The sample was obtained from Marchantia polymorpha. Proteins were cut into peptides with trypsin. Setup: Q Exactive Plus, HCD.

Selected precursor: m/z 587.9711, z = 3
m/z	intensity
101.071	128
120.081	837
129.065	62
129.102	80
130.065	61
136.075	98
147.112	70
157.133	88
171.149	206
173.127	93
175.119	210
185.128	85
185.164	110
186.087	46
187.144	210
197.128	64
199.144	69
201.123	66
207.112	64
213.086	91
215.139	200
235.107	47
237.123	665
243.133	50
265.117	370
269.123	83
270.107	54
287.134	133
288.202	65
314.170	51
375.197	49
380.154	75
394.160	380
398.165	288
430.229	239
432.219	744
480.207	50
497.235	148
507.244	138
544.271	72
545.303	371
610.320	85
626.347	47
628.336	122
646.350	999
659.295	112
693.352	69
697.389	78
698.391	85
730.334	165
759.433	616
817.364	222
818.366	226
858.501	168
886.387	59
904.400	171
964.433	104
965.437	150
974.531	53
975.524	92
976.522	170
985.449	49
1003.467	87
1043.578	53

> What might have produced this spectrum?
TYELPDGQVITIGAER
How sure: 0.99
Other contenders: none

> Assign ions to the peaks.
175.119 = y1 +R; 375.197 = y3 +AE; 432.219 = y4 +G; 545.303 = y5 +I; 646.350 = y6 +T; 759.433 = y7 +I; 858.501 = y8 +V; 1043.578 = y10 +GQ; 628.336 = y12^2 +PD; 265.117 = b2 +TY; 394.160 = b3 +E; 507.244 = b4 +L; 904.400 = b8; 1003.467 = b9 +V; 287.134 = y2-NH3; 886.387 = b8-H2O; 237.123 = a2; 129.065 = int. GA; 186.087 = int. GQ; 187.144 = int. IT-CO; 197.128 = int. IT-H2O; 213.086 = int. PD; 215.139 = int. IT; 243.133 = int. EL; 270.107 = int. PDG; 398.165 = int. PDGQ; 497.235 = int. PDGQV; 610.320 = int. PDGQVI; 101.071 = imm Q; 136.075 = imm Y

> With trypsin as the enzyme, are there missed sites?
It has none.

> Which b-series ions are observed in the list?
b2, b3, b4, b8 and b9.